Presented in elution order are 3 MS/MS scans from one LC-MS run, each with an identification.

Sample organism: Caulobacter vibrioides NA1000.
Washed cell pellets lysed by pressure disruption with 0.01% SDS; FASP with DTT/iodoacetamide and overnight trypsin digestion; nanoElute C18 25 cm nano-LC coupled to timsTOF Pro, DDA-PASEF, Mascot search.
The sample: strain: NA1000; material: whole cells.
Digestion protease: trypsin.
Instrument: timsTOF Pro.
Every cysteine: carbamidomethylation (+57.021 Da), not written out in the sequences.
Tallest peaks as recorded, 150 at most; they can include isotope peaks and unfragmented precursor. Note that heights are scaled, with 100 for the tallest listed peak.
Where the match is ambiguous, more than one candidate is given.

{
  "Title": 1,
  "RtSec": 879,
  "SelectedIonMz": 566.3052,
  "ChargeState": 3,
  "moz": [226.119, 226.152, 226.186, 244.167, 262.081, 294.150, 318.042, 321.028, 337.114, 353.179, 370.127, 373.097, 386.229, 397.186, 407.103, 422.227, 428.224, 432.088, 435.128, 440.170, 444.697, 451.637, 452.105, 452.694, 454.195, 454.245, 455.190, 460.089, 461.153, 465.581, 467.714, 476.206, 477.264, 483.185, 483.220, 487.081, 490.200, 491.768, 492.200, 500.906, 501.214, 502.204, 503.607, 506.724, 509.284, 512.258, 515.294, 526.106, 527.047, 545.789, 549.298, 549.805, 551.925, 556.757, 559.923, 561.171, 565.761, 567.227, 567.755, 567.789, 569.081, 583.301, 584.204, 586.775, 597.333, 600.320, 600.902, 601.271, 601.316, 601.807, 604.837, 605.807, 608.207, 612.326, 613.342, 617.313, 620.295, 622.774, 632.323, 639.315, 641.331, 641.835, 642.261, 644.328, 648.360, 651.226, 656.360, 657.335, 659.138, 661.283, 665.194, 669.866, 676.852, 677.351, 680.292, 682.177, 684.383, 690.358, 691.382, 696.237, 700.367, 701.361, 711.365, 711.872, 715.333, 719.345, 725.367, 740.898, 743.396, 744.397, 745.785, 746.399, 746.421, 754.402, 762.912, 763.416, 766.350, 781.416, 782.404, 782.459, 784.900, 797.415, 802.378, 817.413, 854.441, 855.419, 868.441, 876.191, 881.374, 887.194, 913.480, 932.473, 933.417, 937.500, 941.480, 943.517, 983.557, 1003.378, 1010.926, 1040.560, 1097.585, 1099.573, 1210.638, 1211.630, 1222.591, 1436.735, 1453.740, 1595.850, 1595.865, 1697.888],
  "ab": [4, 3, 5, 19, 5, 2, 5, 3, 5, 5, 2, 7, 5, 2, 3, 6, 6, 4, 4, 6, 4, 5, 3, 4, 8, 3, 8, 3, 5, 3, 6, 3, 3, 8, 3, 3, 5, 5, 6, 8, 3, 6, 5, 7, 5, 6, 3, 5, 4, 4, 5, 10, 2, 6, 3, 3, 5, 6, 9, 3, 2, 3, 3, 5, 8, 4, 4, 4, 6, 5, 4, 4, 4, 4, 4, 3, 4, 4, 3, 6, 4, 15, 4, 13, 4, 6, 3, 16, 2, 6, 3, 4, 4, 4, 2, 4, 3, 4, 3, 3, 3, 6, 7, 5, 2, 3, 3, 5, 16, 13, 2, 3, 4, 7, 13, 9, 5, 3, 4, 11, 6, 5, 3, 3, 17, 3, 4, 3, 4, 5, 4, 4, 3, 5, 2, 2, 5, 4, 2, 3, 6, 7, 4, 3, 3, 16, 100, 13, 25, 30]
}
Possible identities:
- TAANNKGPTVVERDPK [0.99]
Fragment assignments:
ion	m/z
b_3-18	226.119
y_2	244.167
b_9^2	428.224
b_5-17	455.190
y_4	515.294
y_10^2	549.298
b_12-17^2	583.301
b_6	600.320
y_11-17^2	604.837
y_11^2	613.342
b_7-18	639.315
y_5	644.328
b_7	657.335
b_13^2	669.866
y_6	743.396
y_6 isotope	744.397
y_14-17^2	754.402
y_14^2	762.912
y_14^2 isotope	763.416
b_9	855.419
y_8	943.517
y_9	1040.560
y_10	1097.585
b_14-17	1436.735
b_14	1453.740
y_15	1595.850

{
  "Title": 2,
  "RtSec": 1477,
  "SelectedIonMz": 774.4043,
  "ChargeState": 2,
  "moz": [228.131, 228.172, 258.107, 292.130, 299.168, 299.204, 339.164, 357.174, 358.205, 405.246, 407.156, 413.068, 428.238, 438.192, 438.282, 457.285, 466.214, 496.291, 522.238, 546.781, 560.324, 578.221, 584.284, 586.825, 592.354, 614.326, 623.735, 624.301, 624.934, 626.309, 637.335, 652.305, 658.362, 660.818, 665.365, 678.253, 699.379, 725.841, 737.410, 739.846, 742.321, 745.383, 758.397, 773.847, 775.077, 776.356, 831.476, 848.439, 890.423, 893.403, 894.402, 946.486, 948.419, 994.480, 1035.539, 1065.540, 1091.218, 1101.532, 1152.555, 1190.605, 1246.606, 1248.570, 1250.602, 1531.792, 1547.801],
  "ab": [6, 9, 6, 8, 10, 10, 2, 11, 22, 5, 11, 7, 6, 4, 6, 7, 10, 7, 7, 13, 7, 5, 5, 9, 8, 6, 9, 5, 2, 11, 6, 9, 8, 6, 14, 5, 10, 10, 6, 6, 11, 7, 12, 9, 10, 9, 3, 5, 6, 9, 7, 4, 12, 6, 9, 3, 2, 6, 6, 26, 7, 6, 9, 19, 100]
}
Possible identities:
- VKAPEADHWGVPGGK [0.90]
Fragment assignments:
ion	m/z
b_2	228.172
b_3	299.204
y_4	358.205
y_5	457.285
y_13-17^2	652.305
y_13^2	660.818
b_8	848.439
y_11	1152.555
b_11	1190.605
parent	1547.801

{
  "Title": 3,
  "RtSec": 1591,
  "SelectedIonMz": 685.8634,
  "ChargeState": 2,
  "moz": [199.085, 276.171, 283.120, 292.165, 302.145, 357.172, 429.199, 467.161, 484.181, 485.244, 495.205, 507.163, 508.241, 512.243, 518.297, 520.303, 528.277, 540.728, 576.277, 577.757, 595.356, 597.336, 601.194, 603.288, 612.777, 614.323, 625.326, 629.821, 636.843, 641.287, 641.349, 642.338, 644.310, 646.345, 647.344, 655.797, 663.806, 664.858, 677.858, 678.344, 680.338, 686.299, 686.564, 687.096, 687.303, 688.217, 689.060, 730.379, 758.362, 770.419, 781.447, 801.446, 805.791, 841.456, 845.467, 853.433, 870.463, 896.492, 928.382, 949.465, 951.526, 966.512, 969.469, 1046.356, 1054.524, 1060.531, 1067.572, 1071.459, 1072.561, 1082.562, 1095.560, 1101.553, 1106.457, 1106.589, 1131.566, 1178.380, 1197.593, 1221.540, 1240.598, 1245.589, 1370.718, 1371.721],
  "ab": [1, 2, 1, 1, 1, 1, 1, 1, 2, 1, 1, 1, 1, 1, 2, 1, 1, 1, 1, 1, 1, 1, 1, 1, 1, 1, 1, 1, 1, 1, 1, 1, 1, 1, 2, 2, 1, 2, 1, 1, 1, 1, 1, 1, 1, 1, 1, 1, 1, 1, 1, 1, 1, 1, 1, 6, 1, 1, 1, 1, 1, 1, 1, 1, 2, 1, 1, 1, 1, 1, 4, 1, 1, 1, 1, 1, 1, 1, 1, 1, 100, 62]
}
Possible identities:
- IWGQRPDLETR [0.90]
Fragment assignments:
ion	m/z
y_2	276.171
y_6-17^2	357.172
b_4	485.244
y_4	518.297
b_5	641.349
y_6	730.379
b_7	853.433
b_8	966.512
y_9-17	1054.524
b_9	1095.560
y_10-17	1240.598
parent	1370.718
parent isotope	1371.721